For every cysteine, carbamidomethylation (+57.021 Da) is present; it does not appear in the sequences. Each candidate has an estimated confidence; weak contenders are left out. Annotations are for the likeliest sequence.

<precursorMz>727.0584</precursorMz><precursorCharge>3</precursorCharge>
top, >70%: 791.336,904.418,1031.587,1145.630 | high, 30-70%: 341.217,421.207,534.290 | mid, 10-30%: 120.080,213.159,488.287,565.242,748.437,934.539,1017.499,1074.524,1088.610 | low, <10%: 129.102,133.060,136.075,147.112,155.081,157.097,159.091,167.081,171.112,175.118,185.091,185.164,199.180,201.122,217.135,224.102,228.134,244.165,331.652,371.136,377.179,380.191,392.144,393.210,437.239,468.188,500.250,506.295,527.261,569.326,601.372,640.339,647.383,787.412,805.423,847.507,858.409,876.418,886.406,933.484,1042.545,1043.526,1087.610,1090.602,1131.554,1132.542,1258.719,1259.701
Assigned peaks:
147.11: y1
244.17: y2
341.22: y3
171.11: y3^2
488.29: y4
601.37: y5
748.44: y6
847.51: y7
934.54: y8
1031.59: y9
1088.61: y10
1145.63: y11
1258.72: y12
129.10: y1-18
155.08: GP internal
157.10: PS-28 internal
167.08: PS-18 internal
185.09: PS internal
228.13: LGG internal
120.08: imm(F)
1259.70: y12 isotope
Call: VPPCAAPDLLGGPSVFIFPPK
Conf.: high
Molecular formula: C104H159N23O26S
Theoretical neutral mass: 2178.1547 Da
Precursor error: -0.6 ppm
Bonds covered: 12 of 20
Measured neutral mass: 2178.153 Da
Residues the ladder does not order: V1-L9

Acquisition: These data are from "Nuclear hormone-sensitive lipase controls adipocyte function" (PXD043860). Source organism: Homo sapiens. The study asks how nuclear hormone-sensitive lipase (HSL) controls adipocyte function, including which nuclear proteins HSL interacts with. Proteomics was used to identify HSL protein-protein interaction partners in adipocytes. The peptides come from proteins digested with trypsin. Spectrometer: Q Exactive. Fragment m/z values are singly charged equivalents where a charge could be assigned, and as recorded otherwise.